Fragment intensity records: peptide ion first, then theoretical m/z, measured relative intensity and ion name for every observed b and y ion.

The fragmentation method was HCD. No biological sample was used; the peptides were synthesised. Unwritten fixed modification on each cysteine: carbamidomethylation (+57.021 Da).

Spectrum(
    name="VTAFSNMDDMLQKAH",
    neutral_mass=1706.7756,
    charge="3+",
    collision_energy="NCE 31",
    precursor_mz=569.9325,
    productMz=[156.077, 201.123, 227.114, 272.160, 355.209, 364.200, 419.229, 421.713, 479.227, 483.267, 544.747, 596.352, 601.768, 620.304, 645.284, 718.818, 727.392, 754.337, 804.861, 842.419, 957.446, 1088.486, 1202.529, 1289.561, 1353.581, 1436.630],
    relInt=[999, 689, 300, 40, 330, 50, 20, 50, 50, 260, 150, 270, 330, 20, 939, 779, 170, 749, 390, 240, 360, 150, 120, 200, 40, 30],
    ann=["y1", "b2", "y2", "b3", "y3", "y6 2+", "b4", "y7 2+", "y8 2+", "y4", "y9 2+", "y5", "y10 2+", "b6", "y11 2+", "y12 2+", "y6", "y13 2+", "y14 2+", "y7", "y8", "y9", "y10", "y11", "b12", "y12"]
)

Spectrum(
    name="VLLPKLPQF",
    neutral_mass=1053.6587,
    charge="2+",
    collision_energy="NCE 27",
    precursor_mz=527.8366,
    productMz=[166.086, 213.160, 294.145, 326.244, 365.218, 391.198, 421.760, 504.282, 632.377, 664.476, 729.429, 842.513, 889.587, 955.598],
    relInt=[624, 899, 12, 137, 125, 300, 175, 62, 37, 50, 999, 387, 50, 50],
    ann=["y1", "b2", "y2", "b3", "y6 2+", "y3", "y7 2+", "y4", "y5", "b6", "y6", "y7", "b8", "y8"]
)

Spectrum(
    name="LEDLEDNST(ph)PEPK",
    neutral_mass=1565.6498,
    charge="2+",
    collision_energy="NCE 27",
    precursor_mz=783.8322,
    productMz=[243.134, 244.166, 358.161, 470.261, 471.245, 600.288, 651.275, 715.314, 738.307, 829.357, 852.350, 967.377, 1096.419, 1097.403, 1209.504, 1324.530],
    relInt=[330, 250, 569, 290, 130, 999, 40, 40, 80, 40, 130, 290, 230, 120, 110, 270],
    ann=["b2", "y2", "b3", "y4", "b4", "b5", "y5", "b6", "y6", "b7", "y7", "y8", "y9", "b9", "y10", "y11"]
)

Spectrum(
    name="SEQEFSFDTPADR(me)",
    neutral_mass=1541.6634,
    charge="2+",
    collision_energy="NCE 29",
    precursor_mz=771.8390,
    productMz=[189.135, 217.082, 345.140, 472.251, 474.183, 573.299, 621.251, 663.802, 688.326, 708.284, 835.394, 855.352, 922.427, 1069.495, 1198.537, 1326.596],
    relInt=[120, 180, 210, 380, 270, 370, 80, 40, 370, 40, 430, 10, 999, 679, 330, 50],
    ann=["y1", "b2", "b3", "y4", "b4", "y5", "b5", "y11 2+", "y6", "b6", "y7", "b7", "y8", "y9", "y10", "y11"]
)

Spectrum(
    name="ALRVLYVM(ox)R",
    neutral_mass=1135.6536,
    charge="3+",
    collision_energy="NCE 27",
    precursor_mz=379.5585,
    productMz=[171.118, 175.119, 185.128, 211.115, 220.653, 277.195, 292.647, 322.154, 341.230, 421.223, 440.298, 476.773, 533.315, 553.382, 584.286, 697.370, 716.445],
    relInt=[30, 170, 50, 100, 30, 50, 90, 500, 320, 829, 500, 320, 340, 999, 589, 30, 430],
    ann=["b3 2+", "y1", "b2", "y3 2+", "b4 2+", "b5 2+", "y4 2+", "y2", "b3", "y3", "b4", "y7 2+", "y8 2+", "b5", "y4", "y5", "b6"]
)

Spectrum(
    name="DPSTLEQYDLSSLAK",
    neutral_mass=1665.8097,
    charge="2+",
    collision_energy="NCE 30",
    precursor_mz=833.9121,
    productMz=[147.113, 213.087, 218.150, 300.119, 331.234, 401.167, 418.266, 505.298, 514.251, 618.382, 643.293, 733.409, 771.352, 776.399, 896.472, 1024.531, 1153.573, 1266.658, 1367.705, 1454.737],
    relInt=[70, 420, 200, 320, 130, 170, 260, 300, 330, 310, 350, 340, 180, 120, 579, 549, 999, 549, 310, 180],
    ann=["y1", "b2", "y2", "b3", "y3", "b4", "y4", "y5", "b5", "y6", "b6", "y7", "b7", "y14 2+", "y8", "y9", "y10", "y11", "y12", "y13"]
)

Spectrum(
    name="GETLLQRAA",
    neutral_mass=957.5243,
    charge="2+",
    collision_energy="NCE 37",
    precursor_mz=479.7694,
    productMz=[161.092, 187.071, 279.672, 288.119, 317.193, 401.203, 445.252, 558.336, 671.420, 772.468],
    relInt=[30, 330, 20, 210, 140, 20, 509, 999, 300, 250],
    ann=["y2", "b2", "y5 2+", "b3", "y3", "b4", "y4", "y5", "y6", "y7"]
)

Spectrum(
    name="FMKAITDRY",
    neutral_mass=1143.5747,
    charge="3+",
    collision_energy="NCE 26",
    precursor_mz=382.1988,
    productMz=[182.081, 277.632, 279.116, 338.182, 346.694, 407.211, 433.740, 453.209, 478.248, 499.260, 554.257, 591.332, 667.341, 738.378, 866.473],
    relInt=[10, 90, 40, 130, 20, 50, 290, 380, 230, 490, 999, 60, 180, 529, 40],
    ann=["y1", "y4 2+", "b2", "y2", "b6 2+", "b3", "y7 2+", "y3", "b4", "y8 2+", "y4", "b5", "y5", "y6", "y7"]
)